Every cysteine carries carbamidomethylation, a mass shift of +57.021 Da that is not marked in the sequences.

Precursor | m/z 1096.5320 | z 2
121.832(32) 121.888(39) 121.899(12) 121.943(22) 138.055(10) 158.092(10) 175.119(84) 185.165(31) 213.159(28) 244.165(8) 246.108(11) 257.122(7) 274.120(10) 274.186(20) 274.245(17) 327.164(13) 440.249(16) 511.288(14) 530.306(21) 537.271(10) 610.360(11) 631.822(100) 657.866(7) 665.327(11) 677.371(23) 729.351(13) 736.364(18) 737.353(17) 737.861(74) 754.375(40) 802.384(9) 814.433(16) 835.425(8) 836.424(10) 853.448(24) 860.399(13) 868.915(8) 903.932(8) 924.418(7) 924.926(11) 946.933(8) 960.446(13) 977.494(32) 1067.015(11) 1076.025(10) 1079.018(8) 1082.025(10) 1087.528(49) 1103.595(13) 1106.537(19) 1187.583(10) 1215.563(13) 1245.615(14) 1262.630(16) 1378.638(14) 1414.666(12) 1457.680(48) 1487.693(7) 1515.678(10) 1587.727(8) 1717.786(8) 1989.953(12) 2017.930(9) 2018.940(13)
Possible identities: {"IVSSAMEPDREYHFGQAVR": "almost certain"}
Molecular formula: C95H146N28O30S | Monoisotopic mass: 2191.0480 Da | Precursor error: +0.6 ppm | Bonds covered: 14 of 18 | Protein: Complement factor H (CFH, P08603) | Protein's organism: Homo sapiens | Measured neutral mass: 2191.049 Da
Assignments:
  158.092 y1-NH3
  175.119 y1
  185.165 a2
  213.159 b2
  246.108 SSA internal
  257.122 GQA internal
  274.186 y2
  440.249 b5-H2O
  530.306 y5
  631.822 y10(2+)
  677.371 y6
  729.351 y12-NH3(2+)
  737.861 y12(2+)
  802.384 y13(2+)
  814.433 y7
  860.399 b15(2+)
  924.418 b16(2+)
  924.926 b16(2+)+i
  946.933 y16(2+)
  977.494 y8
  1087.528 parent-H2O(2+)
  1106.537 y9
  1215.563 b11
  1245.615 y10-NH3
  1262.630 y10
  1378.638 b12
  1457.680 y12-NH3
  1487.693 a13
  1515.678 b13
  1717.786 y14-NH3
  1989.953 a18
  2017.930 b18
  2018.940 b18+i

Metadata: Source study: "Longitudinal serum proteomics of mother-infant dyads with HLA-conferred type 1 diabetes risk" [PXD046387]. The sample was taken from Homo sapiens. Conditions of this sample: material: cord blood serum; clinical group: HLA-conferred type 1 diabetes risk; time: birth. The proteins had been digested by trypsin. The mass spectrometer used was Q Exactive HF, with HCD as the fragmentation method.